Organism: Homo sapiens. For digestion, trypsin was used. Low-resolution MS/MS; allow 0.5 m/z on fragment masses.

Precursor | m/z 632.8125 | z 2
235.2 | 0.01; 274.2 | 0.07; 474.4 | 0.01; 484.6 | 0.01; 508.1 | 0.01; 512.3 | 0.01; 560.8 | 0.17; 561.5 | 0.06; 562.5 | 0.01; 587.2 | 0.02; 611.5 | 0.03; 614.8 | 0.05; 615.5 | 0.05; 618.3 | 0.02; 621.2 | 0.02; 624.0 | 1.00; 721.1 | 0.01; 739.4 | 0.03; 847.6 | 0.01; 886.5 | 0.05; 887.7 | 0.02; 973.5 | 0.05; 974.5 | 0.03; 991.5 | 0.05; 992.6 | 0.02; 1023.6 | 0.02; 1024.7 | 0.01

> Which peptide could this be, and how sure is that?
GSPHFQHAEVR, 99%

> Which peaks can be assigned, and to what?
y2	274.2
y4	474.4
y5	611.5
y6	739.4
y7	886.5
y8	1023.6
y9(2+)	560.8
b9	991.5
b9-H2O	973.5
precursor-H2O(2+)	624.0
y7 isotope	887.7
b9 isotope	992.6
y8 isotope	1024.7

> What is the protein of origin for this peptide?
Angiomotin-like protein 2 (AMOTL2, Q9Y2J4), residues 235 to 245.

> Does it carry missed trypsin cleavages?
Missed cleavages: none.

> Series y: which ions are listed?
y2, y4, y5, y6, y7, y8 and y9.

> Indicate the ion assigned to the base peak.
The identity of the m/z 624.0 peak is precursor-H2O(2+): the whole peptide after loss of water.